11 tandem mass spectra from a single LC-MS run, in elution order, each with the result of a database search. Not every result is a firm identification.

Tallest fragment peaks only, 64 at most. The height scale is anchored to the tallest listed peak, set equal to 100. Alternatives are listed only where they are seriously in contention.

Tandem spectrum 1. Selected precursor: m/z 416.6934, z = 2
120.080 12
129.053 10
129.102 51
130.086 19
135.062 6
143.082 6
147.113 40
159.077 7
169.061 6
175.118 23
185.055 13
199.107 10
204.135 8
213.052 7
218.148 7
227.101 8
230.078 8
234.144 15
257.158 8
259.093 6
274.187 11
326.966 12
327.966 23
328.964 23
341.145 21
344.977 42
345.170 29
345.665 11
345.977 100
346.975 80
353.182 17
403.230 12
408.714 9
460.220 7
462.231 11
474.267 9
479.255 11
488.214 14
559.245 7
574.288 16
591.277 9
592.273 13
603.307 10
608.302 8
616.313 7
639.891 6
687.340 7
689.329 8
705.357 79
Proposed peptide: DNEAEVR
Posterior probability: 90%
Theoretical neutral mass: 831.3723 Da
Stretches of unproven order: D1-N2
Identified fragments:
120.080 12 none
129.053 10 none
129.102 51 none
130.086 19 none
135.062 6 none
143.082 6 none
147.113 40 none
159.077 7 none
169.061 6 none
175.118 23 y1
185.055 13 none
199.107 10 none
204.135 8 none
213.052 7 b2-NH3
218.148 7 none
227.101 8 none
230.078 8 b2
234.144 15 none
257.158 8 y2-NH3
259.093 6 none
274.187 11 y2
326.966 12 none
327.966 23 none
328.964 23 none
341.145 21 none
344.977 42 none
345.170 29 none
345.665 11 none
345.977 100 none
346.975 80 none
353.182 17 none
403.230 12 y3
408.714 9 none
460.220 7 none
462.231 11 none
474.267 9 y4
479.255 11 none
488.214 14 none
559.245 7 none
574.288 16 none
591.277 9 none
592.273 13 none
603.307 10 y5
608.302 8 none
616.313 7 none
639.891 6 none
687.340 7 none
689.329 8 none
705.357 79 none

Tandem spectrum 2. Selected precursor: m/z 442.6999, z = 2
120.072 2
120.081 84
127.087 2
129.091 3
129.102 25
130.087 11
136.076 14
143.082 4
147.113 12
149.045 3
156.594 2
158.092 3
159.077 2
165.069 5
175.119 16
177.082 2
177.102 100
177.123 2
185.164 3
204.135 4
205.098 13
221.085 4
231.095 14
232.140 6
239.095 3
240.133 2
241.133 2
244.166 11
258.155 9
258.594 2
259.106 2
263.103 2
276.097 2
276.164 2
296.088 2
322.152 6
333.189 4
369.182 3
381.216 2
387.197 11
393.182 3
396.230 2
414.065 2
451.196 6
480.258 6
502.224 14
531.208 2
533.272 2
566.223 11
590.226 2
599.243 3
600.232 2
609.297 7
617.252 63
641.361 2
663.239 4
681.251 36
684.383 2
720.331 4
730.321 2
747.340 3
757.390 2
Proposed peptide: M(ox)QEFTGR
Posterior probability: 99%
Theoretical neutral mass: 883.3858 Da
Stretches of unproven order: none
Identified fragments:
120.072 2 none
120.081 84 imm. F
127.087 2 none
129.091 3 none
129.102 25 none
130.087 11 none
136.076 14 none
143.082 4 none
147.113 12 none
149.045 3 none
156.594 2 none
158.092 3 y1-NH3
159.077 2 none
165.069 5 none
175.119 16 y1
177.082 2 none
177.102 100 none
177.123 2 none
185.164 3 none
204.135 4 none
205.098 13 none
221.085 4 none
231.095 14 none
232.140 6 y2
239.095 3 none
240.133 2 none
241.133 2 none
244.166 11 none
258.155 9 none
258.594 2 none
259.106 2 none
263.103 2 none
276.097 2 none
276.164 2 none
296.088 2 none
322.152 6 none
333.189 4 y3
369.182 3 y6²⁺
381.216 2 none
387.197 11 none
393.182 3 none
396.230 2 none
414.065 2 none
451.196 6 none
480.258 6 y4
502.224 14 none
531.208 2 none
533.272 2 none
566.223 11 none
590.226 2 none
599.243 3 none
600.232 2 none
609.297 7 y5
617.252 63 none
641.361 2 none
663.239 4 none
681.251 36 none
684.383 2 none
720.331 4 y6-NH3
730.321 2 none
747.340 3 none
757.390 2 none

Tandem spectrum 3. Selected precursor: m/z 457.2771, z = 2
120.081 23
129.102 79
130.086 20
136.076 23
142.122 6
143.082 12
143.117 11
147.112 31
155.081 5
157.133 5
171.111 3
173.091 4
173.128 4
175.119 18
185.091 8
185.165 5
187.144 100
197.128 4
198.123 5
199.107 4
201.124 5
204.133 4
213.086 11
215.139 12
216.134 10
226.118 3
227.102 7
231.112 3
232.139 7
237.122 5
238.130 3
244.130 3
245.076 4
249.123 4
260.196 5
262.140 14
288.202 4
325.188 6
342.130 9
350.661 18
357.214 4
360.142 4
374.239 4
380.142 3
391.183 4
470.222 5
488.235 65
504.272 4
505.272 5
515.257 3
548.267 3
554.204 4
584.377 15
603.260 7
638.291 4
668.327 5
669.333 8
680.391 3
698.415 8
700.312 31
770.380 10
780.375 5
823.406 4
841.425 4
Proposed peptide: SKNPLNLK
Posterior probability: 90%
Theoretical neutral mass: 912.5393 Da
Stretches of unproven order: S1-K2, P4-L5
Identified fragments:
120.081 23 none
129.102 79 y1-H2O
130.086 20 y1-NH3
136.076 23 none
142.122 6 none
143.082 12 none
143.117 11 none
147.112 31 y1
155.081 5 none
157.133 5 none
171.111 3 none
173.091 4 none
173.128 4 none
175.119 18 none
185.091 8 none
185.165 5 none
187.144 100 none
197.128 4 none
198.123 5 b2-H2O
199.107 4 b2-NH3
201.124 5 none
204.133 4 none
213.086 11 none
215.139 12 none
216.134 10 b2
226.118 3 none
227.102 7 none
231.112 3 none
232.139 7 none
237.122 5 none
238.130 3 none
244.130 3 none
245.076 4 none
249.123 4 none
260.196 5 y2
262.140 14 none
288.202 4 none
325.188 6 none
342.130 9 none
350.661 18 none
357.214 4 y3-NH3
360.142 4 none
374.239 4 y3
380.142 3 none
391.183 4 none
470.222 5 none
488.235 65 none
504.272 4 none
505.272 5 none
515.257 3 none
548.267 3 none
554.204 4 none
584.377 15 y5
603.260 7 none
638.291 4 none
668.327 5 none
669.333 8 none
680.391 3 none
698.415 8 y6
700.312 31 none
770.380 10 none
780.375 5 none
823.406 4 none
841.425 4 none

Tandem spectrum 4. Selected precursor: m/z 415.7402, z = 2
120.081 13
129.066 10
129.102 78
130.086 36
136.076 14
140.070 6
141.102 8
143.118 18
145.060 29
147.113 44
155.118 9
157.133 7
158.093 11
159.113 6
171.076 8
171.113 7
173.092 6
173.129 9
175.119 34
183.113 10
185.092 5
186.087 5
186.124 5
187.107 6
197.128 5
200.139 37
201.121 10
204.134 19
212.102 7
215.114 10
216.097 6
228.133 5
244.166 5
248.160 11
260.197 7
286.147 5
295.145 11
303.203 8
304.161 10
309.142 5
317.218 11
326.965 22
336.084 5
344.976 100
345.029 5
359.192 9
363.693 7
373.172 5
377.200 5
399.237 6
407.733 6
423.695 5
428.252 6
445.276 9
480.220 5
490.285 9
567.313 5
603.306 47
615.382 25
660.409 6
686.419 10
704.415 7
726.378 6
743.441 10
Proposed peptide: SGAGIQGLK
Posterior probability: 99%
Theoretical neutral mass: 829.4658 Da
Stretches of unproven order: G4-I5
Identified fragments:
120.081 13 none
129.066 10 none
129.102 78 y1-H2O
130.086 36 y1-NH3
136.076 14 none
140.070 6 none
141.102 8 none
143.118 18 none
145.060 29 b2
147.113 44 y1
155.118 9 none
157.133 7 none
158.093 11 none
159.113 6 none
171.076 8 none
171.113 7 none
173.092 6 none
173.129 9 none
175.119 34 none
183.113 10 none
185.092 5 none
186.087 5 int(GAG)
186.124 5 none
187.107 6 none
197.128 5 none
200.139 37 none
201.121 10 none
204.134 19 none
212.102 7 none
215.114 10 none
216.097 6 b3
228.133 5 none
244.166 5 none
248.160 11 none
260.197 7 y2
286.147 5 none
295.145 11 none
303.203 8 none
304.161 10 none
309.142 5 none
317.218 11 y3
326.965 22 none
336.084 5 none
344.976 100 none
345.029 5 none
359.192 9 none
363.693 7 none
373.172 5 none
377.200 5 none
399.237 6 none
407.733 6 none
423.695 5 none
428.252 6 y4-NH3
445.276 9 y4
480.220 5 none
490.285 9 none
567.313 5 none
603.306 47 none
615.382 25 y6
660.409 6 none
686.419 10 y7
704.415 7 none
726.378 6 none
743.441 10 y8

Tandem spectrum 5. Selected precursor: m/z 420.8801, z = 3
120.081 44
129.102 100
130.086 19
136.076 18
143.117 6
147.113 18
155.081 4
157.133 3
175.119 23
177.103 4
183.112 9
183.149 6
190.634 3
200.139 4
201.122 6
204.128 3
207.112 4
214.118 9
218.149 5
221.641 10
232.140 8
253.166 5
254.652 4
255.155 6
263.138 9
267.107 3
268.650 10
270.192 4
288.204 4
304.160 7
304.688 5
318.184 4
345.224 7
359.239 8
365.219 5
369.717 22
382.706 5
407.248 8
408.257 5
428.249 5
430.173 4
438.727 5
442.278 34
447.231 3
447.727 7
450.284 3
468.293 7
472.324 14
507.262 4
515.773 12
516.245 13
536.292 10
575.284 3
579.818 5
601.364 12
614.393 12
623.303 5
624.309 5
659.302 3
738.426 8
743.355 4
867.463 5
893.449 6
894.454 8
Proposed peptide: KLADM(ox)EDPIGR
Posterior probability: 90%
Theoretical neutral mass: 1259.6180 Da
Stretches of unproven order: K1-D4, E6-D7
Identified fragments:
120.081 44 none
129.102 100 none
130.086 19 none
136.076 18 none
143.117 6 none
147.113 18 none
155.081 4 none
157.133 3 none
175.119 23 y1
177.103 4 none
183.112 9 none
183.149 6 none
190.634 3 none
200.139 4 none
201.122 6 none
204.128 3 none
207.112 4 none
214.118 9 none
218.149 5 none
221.641 10 y4²⁺
232.140 8 y2
253.166 5 none
254.652 4 none
255.155 6 none
263.138 9 none
267.107 3 none
268.650 10 none
270.192 4 none
288.204 4 none
304.160 7 none
304.688 5 none
318.184 4 none
345.224 7 y3
359.239 8 none
365.219 5 none
369.717 22 none
382.706 5 none
407.248 8 none
408.257 5 none
428.249 5 b4
430.173 4 none
438.727 5 none
442.278 34 y4
447.231 3 none
447.727 7 none
450.284 3 none
468.293 7 none
472.324 14 none
507.262 4 none
515.773 12 none
516.245 13 none
536.292 10 none
575.284 3 b5
579.818 5 none
601.364 12 none
614.393 12 none
623.303 5 none
624.309 5 none
659.302 3 none
738.426 8 none
743.355 4 none
867.463 5 none
893.449 6 none
894.454 8 none
Probable co-eluting peptide: LRHEVEEFAK (3+), giving y1 at 147.11; y2 at 218.15; b2 at 270.19; y3 at 365.22; b3 at 407.25; b4 at 536.29; y5 at 623.30; b7 at 893.45

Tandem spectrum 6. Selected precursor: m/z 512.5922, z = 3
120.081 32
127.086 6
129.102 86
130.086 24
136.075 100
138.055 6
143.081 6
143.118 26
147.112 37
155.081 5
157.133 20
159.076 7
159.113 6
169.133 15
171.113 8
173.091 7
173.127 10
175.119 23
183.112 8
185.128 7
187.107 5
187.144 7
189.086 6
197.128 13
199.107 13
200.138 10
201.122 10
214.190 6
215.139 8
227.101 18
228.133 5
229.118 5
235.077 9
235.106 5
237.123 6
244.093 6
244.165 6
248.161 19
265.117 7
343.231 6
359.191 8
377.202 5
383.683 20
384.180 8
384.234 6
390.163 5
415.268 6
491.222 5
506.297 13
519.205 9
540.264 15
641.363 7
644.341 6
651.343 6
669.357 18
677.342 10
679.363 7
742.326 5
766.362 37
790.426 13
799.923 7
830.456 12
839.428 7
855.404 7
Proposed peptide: KLTYYTPEYETK
Posterior probability: 99%
Theoretical neutral mass: 1534.7555 Da
Stretches of unproven order: K1-T3, P7-E8
Identified fragments:
120.081 32 none
127.086 6 none
129.102 86 y1-H2O
130.086 24 y1-NH3
136.075 100 imm. Y
138.055 6 none
143.081 6 none
143.118 26 none
147.112 37 y1
155.081 5 none
157.133 20 none
159.076 7 none
159.113 6 none
169.133 15 none
171.113 8 none
173.091 7 none
173.127 10 none
175.119 23 none
183.112 8 none
185.128 7 none
187.107 5 none
187.144 7 none
189.086 6 none
197.128 13 none
199.107 13 none
200.138 10 none
201.122 10 none
214.190 6 a2
215.139 8 none
227.101 18 none
228.133 5 none
229.118 5 none
235.077 9 none
235.106 5 none
237.123 6 none
244.093 6 none
244.165 6 none
248.161 19 y2
265.117 7 none
343.231 6 b3
359.191 8 y3-H2O
377.202 5 y3
383.683 20 y6²⁺
384.180 8 none
384.234 6 none
390.163 5 int(PEY)
415.268 6 none
491.222 5 none
506.297 13 b4
519.205 9 int(PEYE)
540.264 15 y4
641.363 7 a5
644.341 6 none
651.343 6 b5-H2O
669.357 18 b5
677.342 10 none
679.363 7 none
742.326 5 none
766.362 37 y6
790.426 13 none
799.923 7 none
830.456 12 none
839.428 7 none
855.404 7 none

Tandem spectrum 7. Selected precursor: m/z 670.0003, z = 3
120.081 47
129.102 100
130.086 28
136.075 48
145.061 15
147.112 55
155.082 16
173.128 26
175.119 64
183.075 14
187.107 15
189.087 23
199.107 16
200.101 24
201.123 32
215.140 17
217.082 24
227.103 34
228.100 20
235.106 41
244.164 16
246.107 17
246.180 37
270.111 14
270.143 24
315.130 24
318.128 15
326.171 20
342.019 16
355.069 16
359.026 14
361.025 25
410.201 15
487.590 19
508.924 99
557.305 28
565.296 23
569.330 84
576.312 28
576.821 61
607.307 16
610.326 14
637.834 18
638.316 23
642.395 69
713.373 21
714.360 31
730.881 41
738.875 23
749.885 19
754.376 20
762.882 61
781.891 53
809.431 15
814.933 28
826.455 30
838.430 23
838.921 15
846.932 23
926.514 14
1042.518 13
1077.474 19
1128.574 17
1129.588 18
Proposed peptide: SGTSLSSLM(ox)STNEKPPEVK
Posterior probability: 99%
Theoretical neutral mass: 2006.9830 Da
Stretches of unproven order: S1-G2, S6-L8, S10-N12, E13-K14, P15-E17
Identified fragments:
120.081 47 none
129.102 100 y1-H2O
130.086 28 y1-NH3
136.075 48 none
145.061 15 b2
147.112 55 y1
155.082 16 none
173.128 26 none
175.119 64 none
183.075 14 none
187.107 15 none
189.087 23 none
199.107 16 none
200.101 24 none
201.123 32 none
215.140 17 none
217.082 24 none
227.103 34 none
228.100 20 b3-H2O
235.106 41 none
244.164 16 none
246.107 17 b3
246.180 37 y2
270.111 14 none
270.143 24 none
315.130 24 b4-H2O
318.128 15 none
326.171 20 int(PEV)
342.019 16 none
355.069 16 none
359.026 14 none
361.025 25 none
410.201 15 none
487.590 19 none
508.924 99 none
557.305 28 none
565.296 23 none
569.330 84 y5
576.312 28 none
576.821 61 none
607.307 16 none
610.326 14 none
637.834 18 none
638.316 23 y11²⁺
642.395 69 none
713.373 21 none
714.360 31 none
730.881 41 none
738.875 23 none
749.885 19 y14-CH4SO²⁺
754.376 20 none
762.882 61 none
781.891 53 y14²⁺
809.431 15 y7-NH3
814.933 28 none
826.455 30 y7
838.430 23 y15²⁺
838.921 15 none
846.932 23 none
926.514 14 none
1042.518 13 none
1077.474 19 none
1128.574 17 y10
1129.588 18 none

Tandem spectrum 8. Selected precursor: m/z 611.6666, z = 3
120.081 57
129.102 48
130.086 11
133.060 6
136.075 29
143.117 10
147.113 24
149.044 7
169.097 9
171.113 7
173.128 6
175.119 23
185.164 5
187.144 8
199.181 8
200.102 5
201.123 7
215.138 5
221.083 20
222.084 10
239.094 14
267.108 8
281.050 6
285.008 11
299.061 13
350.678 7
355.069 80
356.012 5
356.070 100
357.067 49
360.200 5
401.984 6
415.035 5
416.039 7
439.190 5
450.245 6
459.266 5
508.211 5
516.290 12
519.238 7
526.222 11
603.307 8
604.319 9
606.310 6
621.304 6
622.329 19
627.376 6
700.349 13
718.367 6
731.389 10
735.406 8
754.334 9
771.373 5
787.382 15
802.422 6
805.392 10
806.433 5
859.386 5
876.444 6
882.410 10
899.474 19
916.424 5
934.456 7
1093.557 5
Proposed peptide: VHNASLIAQPALVENEK
Posterior probability: 90%
Theoretical neutral mass: 1831.9792 Da
Stretches of unproven order: V1-L6, L12-V13, E14-E16
Identified fragments:
120.081 57 none
129.102 48 y1-H2O
130.086 11 y1-NH3
133.060 6 none
136.075 29 none
143.117 10 none
147.113 24 y1
149.044 7 none
169.097 9 none
171.113 7 none
173.128 6 none
175.119 23 none
185.164 5 none
187.144 8 none
199.181 8 none
200.102 5 none
201.123 7 none
215.138 5 none
221.083 20 none
222.084 10 none
239.094 14 none
267.108 8 none
281.050 6 none
285.008 11 none
299.061 13 none
350.678 7 none
355.069 80 none
356.012 5 none
356.070 100 none
357.067 49 none
360.200 5 none
401.984 6 none
415.035 5 none
416.039 7 none
439.190 5 none
450.245 6 y8²⁺
459.266 5 none
508.211 5 none
516.290 12 b10²⁺
519.238 7 y4
526.222 11 none
603.307 8 none
604.319 9 b6-H2O
606.310 6 none
621.304 6 none
622.329 19 b6
627.376 6 none
700.349 13 none
718.367 6 none
731.389 10 y6
735.406 8 b7
754.334 9 none
771.373 5 none
787.382 15 none
802.422 6 y7
805.392 10 none
806.433 5 b8
859.386 5 none
876.444 6 none
882.410 10 none
899.474 19 y8
916.424 5 none
934.456 7 none
1093.557 5 none

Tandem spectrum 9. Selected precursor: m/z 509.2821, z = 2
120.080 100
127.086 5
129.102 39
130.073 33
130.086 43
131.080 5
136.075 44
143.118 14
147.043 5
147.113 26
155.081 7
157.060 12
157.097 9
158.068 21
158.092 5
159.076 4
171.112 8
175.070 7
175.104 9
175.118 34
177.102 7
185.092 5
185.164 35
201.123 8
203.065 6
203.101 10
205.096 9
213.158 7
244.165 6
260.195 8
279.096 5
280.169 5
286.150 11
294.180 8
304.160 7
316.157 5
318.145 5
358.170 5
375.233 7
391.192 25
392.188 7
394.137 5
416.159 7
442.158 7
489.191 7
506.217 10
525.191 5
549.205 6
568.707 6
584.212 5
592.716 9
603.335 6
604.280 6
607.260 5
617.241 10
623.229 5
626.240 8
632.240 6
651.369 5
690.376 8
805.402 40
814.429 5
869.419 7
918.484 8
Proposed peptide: VLDSLDLSR
Posterior probability: 99%
Theoretical neutral mass: 1016.5502 Da
Stretches of unproven order: S4-D6, L7-S8
Identified fragments:
120.080 100 none
127.086 5 none
129.102 39 none
130.073 33 none
130.086 43 none
131.080 5 none
136.075 44 none
143.118 14 none
147.043 5 none
147.113 26 none
155.081 7 none
157.060 12 none
157.097 9 none
158.068 21 none
158.092 5 y1-NH3
159.076 4 none
171.112 8 none
175.070 7 none
175.104 9 none
175.118 34 y1
177.102 7 none
185.092 5 none
185.164 35 a2
201.123 8 none
203.065 6 none
203.101 10 none
205.096 9 none
213.158 7 b2
244.165 6 none
260.195 8 none
279.096 5 none
280.169 5 none
286.150 11 none
294.180 8 none
304.160 7 none
316.157 5 none
318.145 5 none
358.170 5 none
375.233 7 y3
391.192 25 none
392.188 7 none
394.137 5 none
416.159 7 none
442.158 7 none
489.191 7 none
506.217 10 none
525.191 5 none
549.205 6 none
568.707 6 none
584.212 5 none
592.716 9 none
603.335 6 none
604.280 6 none
607.260 5 none
617.241 10 none
623.229 5 none
626.240 8 none
632.240 6 none
651.369 5 none
690.376 8 y6
805.402 40 y7
814.429 5 none
869.419 7 none
918.484 8 y8

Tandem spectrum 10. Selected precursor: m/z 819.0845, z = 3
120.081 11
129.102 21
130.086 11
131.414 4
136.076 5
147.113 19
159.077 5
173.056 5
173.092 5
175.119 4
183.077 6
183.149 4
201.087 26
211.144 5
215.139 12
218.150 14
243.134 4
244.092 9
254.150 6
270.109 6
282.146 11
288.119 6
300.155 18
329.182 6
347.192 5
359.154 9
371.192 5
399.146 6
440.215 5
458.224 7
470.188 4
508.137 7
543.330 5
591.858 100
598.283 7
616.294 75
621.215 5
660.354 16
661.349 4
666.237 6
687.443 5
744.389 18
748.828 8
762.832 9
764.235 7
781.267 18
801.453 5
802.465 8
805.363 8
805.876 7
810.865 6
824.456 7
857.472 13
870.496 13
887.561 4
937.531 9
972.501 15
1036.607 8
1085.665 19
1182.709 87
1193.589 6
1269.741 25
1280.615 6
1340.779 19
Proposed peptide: EISSSDIGHSVVQVM(ox)PLPITDSK
Posterior probability: 60%
Identified fragments:
120.081 11 none
129.102 21 y1-H2O
130.086 11 y1-NH3
131.414 4 none
136.076 5 none
147.113 19 y1
159.077 5 none
173.056 5 none
173.092 5 none
175.119 4 none
183.077 6 none
183.149 4 none
201.087 26 none
211.144 5 none
215.139 12 a2
218.150 14 none
243.134 4 b2
244.092 9 none
254.150 6 none
270.109 6 none
282.146 11 none
288.119 6 none
300.155 18 none
329.182 6 none
347.192 5 none
359.154 9 none
371.192 5 none
399.146 6 none
440.215 5 none
458.224 7 none
470.188 4 none
508.137 7 none
543.330 5 none
591.858 100 none
598.283 7 none
616.294 75 none
621.215 5 none
660.354 16 y6
661.349 4 none
666.237 6 none
687.443 5 none
744.389 18 none
748.828 8 none
762.832 9 none
764.235 7 none
781.267 18 none
801.453 5 none
802.465 8 none
805.363 8 none
805.876 7 none
810.865 6 none
824.456 7 none
857.472 13 none
870.496 13 y8
887.561 4 none
937.531 9 none
972.501 15 none
1036.607 8 none
1085.665 19 none
1182.709 87 none
1193.589 6 b12-H2O
1269.741 25 none
1280.615 6 none
1340.779 19 none

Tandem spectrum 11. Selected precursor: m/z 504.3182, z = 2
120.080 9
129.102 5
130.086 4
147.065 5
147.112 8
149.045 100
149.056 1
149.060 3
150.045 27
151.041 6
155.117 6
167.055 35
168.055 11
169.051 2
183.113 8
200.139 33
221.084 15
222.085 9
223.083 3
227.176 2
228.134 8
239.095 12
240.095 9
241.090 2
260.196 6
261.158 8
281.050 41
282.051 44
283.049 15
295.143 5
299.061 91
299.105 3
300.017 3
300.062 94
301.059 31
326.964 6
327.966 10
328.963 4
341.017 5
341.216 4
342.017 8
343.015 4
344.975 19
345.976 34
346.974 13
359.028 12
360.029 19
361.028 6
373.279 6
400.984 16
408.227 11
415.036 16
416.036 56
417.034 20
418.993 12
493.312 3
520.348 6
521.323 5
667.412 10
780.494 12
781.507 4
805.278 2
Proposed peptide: NLLFFLLK
Posterior probability: 90%
Theoretical neutral mass: 1006.6215 Da
Stretches of unproven order: N1-L2
Identified fragments:
120.080 9 imm. F
129.102 5 y1-H2O
130.086 4 y1-NH3
147.065 5 none
147.112 8 y1
149.045 100 none
149.056 1 none
149.060 3 none
150.045 27 none
151.041 6 none
155.117 6 none
167.055 35 none
168.055 11 none
169.051 2 none
183.113 8 none
200.139 33 a2
221.084 15 none
222.085 9 none
223.083 3 none
227.176 2 none
228.134 8 b2
239.095 12 none
240.095 9 none
241.090 2 none
260.196 6 y2
261.158 8 none
281.050 41 none
282.051 44 none
283.049 15 none
295.143 5 none
299.061 91 none
299.105 3 none
300.017 3 none
300.062 94 none
301.059 31 none
326.964 6 none
327.966 10 none
328.963 4 none
341.017 5 none
341.216 4 b3
342.017 8 none
343.015 4 none
344.975 19 none
345.976 34 none
346.974 13 none
359.028 12 none
360.029 19 none
361.028 6 none
373.279 6 y3
400.984 16 none
408.227 11 none
415.036 16 none
416.036 56 none
417.034 20 none
418.993 12 none
493.312 3 none
520.348 6 y4
521.323 5 none
667.412 10 y5
780.494 12 y6
781.507 4 none
805.278 2 none

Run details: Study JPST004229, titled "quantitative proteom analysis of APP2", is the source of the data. Source organism: Arabidopsis thaliana. The study examines how Rubisco large subunit (RbcL) in Arabidopsis is processed at its N-terminus by chloroplast aminopeptidases (MetAP1C, AMPP2) and the acetyltransferase GNAT7. It asks how disrupting this pathway affects Rubisco assembly, stimulation and stability. This dataset is a quantitative proteome analysis related to AMPP2. The proteins were cleaved with trypsin. Fragment spectra were generated by HCD and measured on Orbitrap Exploris 480.